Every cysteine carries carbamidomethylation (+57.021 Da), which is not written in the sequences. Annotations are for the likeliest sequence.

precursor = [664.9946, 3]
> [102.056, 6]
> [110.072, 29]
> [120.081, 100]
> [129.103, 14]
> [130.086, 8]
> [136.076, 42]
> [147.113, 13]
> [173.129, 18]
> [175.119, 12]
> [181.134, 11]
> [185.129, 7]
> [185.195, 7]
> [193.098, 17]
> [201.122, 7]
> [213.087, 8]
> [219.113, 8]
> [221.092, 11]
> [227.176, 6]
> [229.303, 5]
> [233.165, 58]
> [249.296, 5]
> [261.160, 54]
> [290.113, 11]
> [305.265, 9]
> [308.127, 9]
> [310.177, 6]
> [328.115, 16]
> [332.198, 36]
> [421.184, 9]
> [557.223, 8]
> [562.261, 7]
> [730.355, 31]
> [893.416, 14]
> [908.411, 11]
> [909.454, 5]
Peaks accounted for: 147.113 is y1 +K, 310.177 is y2 +Y, 562.261 is y4 +HD, 730.355 is y6 +PA, 893.416 is y7 +Y, 261.160 is b2 +LF, 332.198 is b3 +A, 129.103 is y1-H2O, 130.086 is y1-NH3, 233.165 is a2, 185.129 is AL internal, 213.087 is PD internal, 219.113 is FA internal, 328.115 is PDD internal, 421.184 is PAHD internal, 557.223 is PDDTQ internal, 110.072 is imm(H), 120.081 is imm(F), 136.076 is imm(Y)
Best candidate: LFALPDDTQVYPAHDYK
Conf.: 90%
Alternative assignments: -
Modifications: none
Formula: C93H133N21O28
Monoisotopic mass: 1991.9629 Da
Matched intensity: 75%
Backbone bonds with an ion: 7 of 16
Protein: MBL fold metallo-hydrolase (H16_A3623, Q0K5P1)
Protein's organism: Cupriavidus necator
Measured neutral mass: 1991.962 Da
Residues whose order the peaks leave open: L1-F2, L4-V10, P12-A13, H14-D15

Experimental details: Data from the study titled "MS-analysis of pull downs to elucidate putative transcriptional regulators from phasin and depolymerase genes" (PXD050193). organism=Cupriavidus necator H16. Experimental condition: strain: Re2058/pCB113 (derived from H16); material: promoter pull-down eluate from crude protein extract; medium: mineral salts medium with canola oil and urea; treatment: promoter DNA pull-down. Peptides were generated by digestion with trypsin. The instrument used was Q Exactive HF. Charge deconvolution was applied to those fragments whose charge was readable.